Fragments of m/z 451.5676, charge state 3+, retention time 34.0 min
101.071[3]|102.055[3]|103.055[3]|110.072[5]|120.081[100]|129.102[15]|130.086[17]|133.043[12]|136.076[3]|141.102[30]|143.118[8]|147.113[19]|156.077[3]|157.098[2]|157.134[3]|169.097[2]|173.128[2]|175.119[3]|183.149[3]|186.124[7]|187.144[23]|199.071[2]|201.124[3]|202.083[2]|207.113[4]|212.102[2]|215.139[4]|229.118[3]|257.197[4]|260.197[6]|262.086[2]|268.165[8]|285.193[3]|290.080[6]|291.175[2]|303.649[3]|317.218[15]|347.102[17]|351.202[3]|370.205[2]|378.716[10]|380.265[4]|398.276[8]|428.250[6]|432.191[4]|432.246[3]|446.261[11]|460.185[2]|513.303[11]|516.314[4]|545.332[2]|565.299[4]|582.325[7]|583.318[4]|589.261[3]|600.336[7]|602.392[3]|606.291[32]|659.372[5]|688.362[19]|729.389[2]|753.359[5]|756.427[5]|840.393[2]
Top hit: (cam)-KVLDSFC(cam)EGLK (prob. 80%) or K(cam)VLDSFC(cam)EGLK (prob. 5%)
Source protein: Hemoglobin fetal subunit beta (P02081)
Observed mass: 1351.681 Da
Matched peaks (top candidate):
m/z 120.08: F immonium
m/z 606.29: y5
m/z 147.11: y1
m/z 130.09: y1-NH3
m/z 347.10: internal C(cam)EG
m/z 129.10: y1-H2O
m/z 317.22: y3
m/z 133.04: C(cam) immonium
m/z 446.26: y4
m/z 513.30: b4
m/z 268.17: b2-NH3
m/z 398.28: b3
m/z 600.34: b5
m/z 186.12: b1
m/z 582.33: b5-H2O
m/z 428.25: y4-H2O
m/z 260.20: y2
m/z 290.08: internal C(cam)E
m/z 753.36: y6
m/z 257.20: a2
m/z 380.27: b3-H2O
m/z 285.19: b2
m/z 201.12: internal LD-CO
m/z 229.12: internal LD
m/z 102.06: E immonium
m/z 303.65: y5++
m/z 589.26: y5-NH3
m/z 460.19: internal C(cam)EGL
m/z 729.39: b6-H2O
m/z 840.39: y7
m/z 262.09: internal C(cam)E-CO

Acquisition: Organisms in this study: Homo sapiens and Mus musculus. Sample conditions: strain: 4T1 (breast cancer cell line); material: exosomes from cell culture supernatant; extract: sequential ultracentrifugation, tryptic digest. Enzyme used for proteolysis: trypsin. Precursor fragmentation: HCD.